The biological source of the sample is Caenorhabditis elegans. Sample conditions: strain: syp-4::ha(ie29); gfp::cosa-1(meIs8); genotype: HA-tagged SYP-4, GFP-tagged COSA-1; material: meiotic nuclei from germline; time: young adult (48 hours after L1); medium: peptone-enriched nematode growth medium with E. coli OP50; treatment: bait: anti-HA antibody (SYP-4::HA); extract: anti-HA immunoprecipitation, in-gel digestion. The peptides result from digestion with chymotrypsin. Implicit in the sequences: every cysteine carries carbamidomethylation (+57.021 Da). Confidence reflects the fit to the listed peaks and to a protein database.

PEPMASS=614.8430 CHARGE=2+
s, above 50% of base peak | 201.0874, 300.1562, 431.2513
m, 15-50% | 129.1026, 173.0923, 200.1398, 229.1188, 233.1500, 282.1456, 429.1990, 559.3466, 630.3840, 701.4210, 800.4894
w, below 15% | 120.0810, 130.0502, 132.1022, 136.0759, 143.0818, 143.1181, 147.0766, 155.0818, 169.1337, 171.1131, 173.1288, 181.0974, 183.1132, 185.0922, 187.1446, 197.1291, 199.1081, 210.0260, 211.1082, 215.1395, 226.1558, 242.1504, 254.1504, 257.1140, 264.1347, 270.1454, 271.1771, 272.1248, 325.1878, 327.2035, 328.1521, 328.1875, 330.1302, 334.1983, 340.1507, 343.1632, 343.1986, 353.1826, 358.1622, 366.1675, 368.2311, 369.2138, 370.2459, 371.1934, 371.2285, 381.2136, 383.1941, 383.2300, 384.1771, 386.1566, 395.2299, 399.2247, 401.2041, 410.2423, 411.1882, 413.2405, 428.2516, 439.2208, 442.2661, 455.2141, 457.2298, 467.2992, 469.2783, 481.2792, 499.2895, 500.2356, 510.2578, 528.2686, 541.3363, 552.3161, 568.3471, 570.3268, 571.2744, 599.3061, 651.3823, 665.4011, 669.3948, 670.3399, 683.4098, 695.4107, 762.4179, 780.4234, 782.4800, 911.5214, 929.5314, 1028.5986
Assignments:
* 132.1022 = y1 +L
* 233.1500 = y2 +T
* 334.1983 = y3 +T
* 431.2513 = y4 +P
* 559.3466 = y5 +K
* 630.3840 = y6 +A
* 701.4210 = y7 +A
* 800.4894 = y8 +V
* 929.5314 = y9 +E
* 1028.5986 = y10 +V
* 201.0874 = b2 +AE
* 300.1562 = b3 +V
* 429.1990 = b4 +E
* 528.2686 = b5 +V
* 599.3061 = b6 +A
* 670.3399 = b7 +A
* 215.1395 = y2-18
* 413.2405 = y4-18
* 541.3363 = y5-18
* 683.4098 = y7-18
* 782.4800 = y8-18
* 911.5214 = y9-18
* 282.1456 = b3-18
* 411.1882 = b4-18
* 510.2578 = b5-18
* 780.4234 = b8-18
* 173.0923 = a2
* 401.2041 = a4
* 143.0818 = int(AA)
* 143.1181 = int(VA-28)
* 171.1131 = int(VA)
* 181.0974 = int(PT-18)
* 199.1081 = int(PT)
* 200.1398 = int(AK)
* 211.1082 = int(EV-18)
* 226.1558 = int(KP)
* 229.1188 = int(EV)
* 242.1504 = int(VAA)
* 271.1771 = int(AAK)
* 327.2035 = int(KPT)
* 328.1875 = int(VEV)
* 340.1507 = int(EVE-18)
* 358.1622 = int(EVE)
* 368.2311 = int(AAKP)
* 370.2459 = int(VAAK)
* 371.1934 = int(EVAA)
* 399.2247 = int(VEVA)
* 428.2516 = int(KPTT)
* 457.2298 = int(EVEV)
Peptide: AEVEVAAKPTTL 99%
Modifications: none; Calculated monoisotopic mass: 1227.6711 Da; Bond coverage: 10 of 11; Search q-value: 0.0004; From protein: Probable 3-hydroxyacyl-CoA dehydrogenase B0272.3 (B0272.3, P41938); Location: 127-138; Precursor neutral mass: 1227.671 Da; Residues whose order the peaks leave open: A1-E2